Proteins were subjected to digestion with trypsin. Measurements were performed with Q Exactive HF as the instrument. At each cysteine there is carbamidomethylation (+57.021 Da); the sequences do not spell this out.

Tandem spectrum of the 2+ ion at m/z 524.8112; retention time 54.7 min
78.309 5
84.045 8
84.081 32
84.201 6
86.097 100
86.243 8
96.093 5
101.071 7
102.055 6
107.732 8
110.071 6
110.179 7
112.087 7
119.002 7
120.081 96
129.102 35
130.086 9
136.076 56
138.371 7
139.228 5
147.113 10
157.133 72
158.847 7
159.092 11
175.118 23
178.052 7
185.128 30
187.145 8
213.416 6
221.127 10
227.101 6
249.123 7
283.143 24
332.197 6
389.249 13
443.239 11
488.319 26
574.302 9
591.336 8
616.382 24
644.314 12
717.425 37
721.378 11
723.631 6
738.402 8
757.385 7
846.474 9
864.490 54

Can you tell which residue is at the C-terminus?
Arginine, i.e. R.

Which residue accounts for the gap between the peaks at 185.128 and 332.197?
It works out to 147.069, which fits phenylalanine (F) (residue mass 147.068).

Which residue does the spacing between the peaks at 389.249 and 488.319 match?
They sit 99.070 apart, and that matches valine (V) (residue mass 99.068).

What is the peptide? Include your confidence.
ALFTQVLTR
Conf.: 0.99

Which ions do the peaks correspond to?
84.045: Imm-Q-NH3
86.097: Imm-L/I
101.071: Imm-Q
112.087: Imm-R-NH3
120.081: Imm-F
157.133: a2
175.118: y1
185.128: b2
221.127: FT-CO internal
249.123: FT internal
332.197: b3
389.249: y3
488.319: y4
616.382: y5
717.425: y6
846.474: y7-H2O
864.490: y7